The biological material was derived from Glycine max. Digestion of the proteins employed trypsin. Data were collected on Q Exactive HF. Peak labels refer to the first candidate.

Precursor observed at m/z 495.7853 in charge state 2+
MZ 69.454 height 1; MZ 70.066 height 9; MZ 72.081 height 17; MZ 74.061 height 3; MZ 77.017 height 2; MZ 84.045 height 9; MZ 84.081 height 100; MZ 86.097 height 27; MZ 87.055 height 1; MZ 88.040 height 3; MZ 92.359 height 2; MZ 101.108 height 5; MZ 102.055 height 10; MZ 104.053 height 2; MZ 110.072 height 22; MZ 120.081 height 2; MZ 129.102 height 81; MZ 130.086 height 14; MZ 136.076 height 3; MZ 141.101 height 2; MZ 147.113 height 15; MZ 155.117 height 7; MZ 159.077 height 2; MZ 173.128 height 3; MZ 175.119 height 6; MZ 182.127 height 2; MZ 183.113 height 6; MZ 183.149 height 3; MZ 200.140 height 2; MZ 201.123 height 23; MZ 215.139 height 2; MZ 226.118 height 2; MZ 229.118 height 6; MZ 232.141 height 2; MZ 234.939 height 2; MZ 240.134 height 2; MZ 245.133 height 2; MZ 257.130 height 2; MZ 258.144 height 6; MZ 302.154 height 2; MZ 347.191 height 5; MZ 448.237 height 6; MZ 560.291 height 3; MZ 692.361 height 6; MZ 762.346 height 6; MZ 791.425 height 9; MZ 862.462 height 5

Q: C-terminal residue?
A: Residue: lysine (K).

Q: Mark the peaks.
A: y(1) 147.113; y(3) 347.191; y(4) 448.237; y(6) 692.361; y(7) 791.425; y(8) 862.462; b(2) 200.140; y(1)-H2O 129.102; y(1)-NH3 130.086; y(2)-H2O 258.144; b(2)-H2O 182.127; b(2)-NH3 183.113; a(1) 101.108; int AVM 302.154; immonium V 72.081; immonium T 74.061; immonium E-H2O 84.045; immonium K-NH3 84.081; immonium L/I 86.097; immonium E 102.055; immonium M 104.053

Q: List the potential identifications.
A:
* KAVMITAEK, probability 99%

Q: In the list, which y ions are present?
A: y1, y3, y4, y6, y7 and y8.